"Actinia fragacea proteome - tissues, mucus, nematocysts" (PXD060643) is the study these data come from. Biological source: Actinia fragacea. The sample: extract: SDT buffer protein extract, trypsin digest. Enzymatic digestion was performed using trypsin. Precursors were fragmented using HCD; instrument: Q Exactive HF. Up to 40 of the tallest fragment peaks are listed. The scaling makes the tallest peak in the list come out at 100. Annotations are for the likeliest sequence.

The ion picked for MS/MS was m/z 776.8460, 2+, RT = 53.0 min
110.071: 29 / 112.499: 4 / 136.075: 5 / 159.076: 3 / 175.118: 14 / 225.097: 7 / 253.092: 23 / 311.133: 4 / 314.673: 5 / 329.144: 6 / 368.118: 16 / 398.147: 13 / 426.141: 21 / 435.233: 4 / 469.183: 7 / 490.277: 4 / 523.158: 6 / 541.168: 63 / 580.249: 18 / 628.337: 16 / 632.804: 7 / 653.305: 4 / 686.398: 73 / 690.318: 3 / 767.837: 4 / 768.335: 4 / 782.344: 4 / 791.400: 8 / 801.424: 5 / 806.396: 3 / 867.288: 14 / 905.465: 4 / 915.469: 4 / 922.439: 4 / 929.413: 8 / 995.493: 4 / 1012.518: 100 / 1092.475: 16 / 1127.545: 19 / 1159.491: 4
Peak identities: y1 (175.118) | y4 (490.277) | y6 (686.398) | y7 (801.424) | y8 (915.469) | y9 (1012.518) | y10 (1127.545) | y11(2+) (632.804) | y12(2+) (690.318) | b3 (426.141) | b4 (541.168) | b7 (867.288) | y9-17 (995.493) | b4-18 (523.158) | b6-17(2+) (368.118) | a3 (398.147) | prec-18(2+) (767.837) | prec-17(2+) (768.335) | internal DH-28 (225.097) | internal DH (253.092) | H immonium (110.071)
Sequence: [Acetyl]-MDHDPNDPVAMLR (0.99)
Modifications: acetylation on the N-terminus; Elemental formula: C64H101N19O22S2; Calculated mass: 1551.6810 Da; Error: -2.3 ppm; Matched intensity: 77%; Source protein: Myosin heavy chain, striated muscle-like isoform X1 (LOC116299520, A0A6P8IE54); Residues: 1-13; Stretches of unproven order: P8-V9, A10-L12
Apparently also in the isolation window: KDLYANTVLSGGSTMYPGIADR, 3+, precursor 777.05. Ions: y6 (628.337) | y7 (791.400) | b7 (806.396) | b8 (905.465) | y8 (922.439)